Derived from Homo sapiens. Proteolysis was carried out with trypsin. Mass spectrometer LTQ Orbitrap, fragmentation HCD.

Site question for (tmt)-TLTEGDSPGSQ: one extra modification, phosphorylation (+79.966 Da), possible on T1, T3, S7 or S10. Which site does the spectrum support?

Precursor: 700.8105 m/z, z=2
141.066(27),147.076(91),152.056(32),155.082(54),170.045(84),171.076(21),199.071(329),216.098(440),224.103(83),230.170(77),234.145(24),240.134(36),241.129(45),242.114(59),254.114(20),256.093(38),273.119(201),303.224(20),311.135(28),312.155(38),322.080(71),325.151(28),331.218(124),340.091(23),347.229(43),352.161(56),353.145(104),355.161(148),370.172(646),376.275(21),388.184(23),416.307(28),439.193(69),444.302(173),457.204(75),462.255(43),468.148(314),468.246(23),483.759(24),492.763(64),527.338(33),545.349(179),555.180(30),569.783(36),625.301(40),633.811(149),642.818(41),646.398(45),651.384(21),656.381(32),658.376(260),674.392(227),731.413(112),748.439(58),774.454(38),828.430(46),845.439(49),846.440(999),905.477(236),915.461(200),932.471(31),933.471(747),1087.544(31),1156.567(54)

Localized to S10: (tmt)-TLTEGDSPGS(ph)Q. S10 accounts for y4 at 468.148, b7 at 933.471 and b9 at 1087.544, which S7 cannot do. What is seen for y4 at 468.148, b6 at 846.440 and b7 at 933.471 fits S10 and does not fit T3. Compatible with y4 at 468.148, b6 at 846.440 and b7 at 933.471: S10. Not compatible: T1.

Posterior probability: 0.99
Assigned peaks: 147.076: y1 +Q, 468.148: y4 +PGS(ph), 555.180: y5 +S, 331.218: b1 +(tmt)-T, 444.302: b2 +L, 545.349: b3 +T, 674.392: b4 +E, 731.413: b5 +G, 846.440: b6 +D, 933.471: b7 +S, 1087.544: b9 +PG, 216.098: y2-H3PO4, 273.119: y3-H3PO4, 370.172: y4-H3PO4, 457.204: y5-H3PO4, 527.338: b3-H2O, 656.381: b4-H2O, 828.430: b6-H2O, 915.461: b7-H2O, 1156.567: b10-H3PO4, 303.224: a1, 416.307: a2, 646.398: a4, 905.477: a7, 155.082: internal-PG, 224.103: internal-SPG-H2O, 242.114: internal-SPG, 322.080: internal-PGS(ph), 230.170: cleaved tag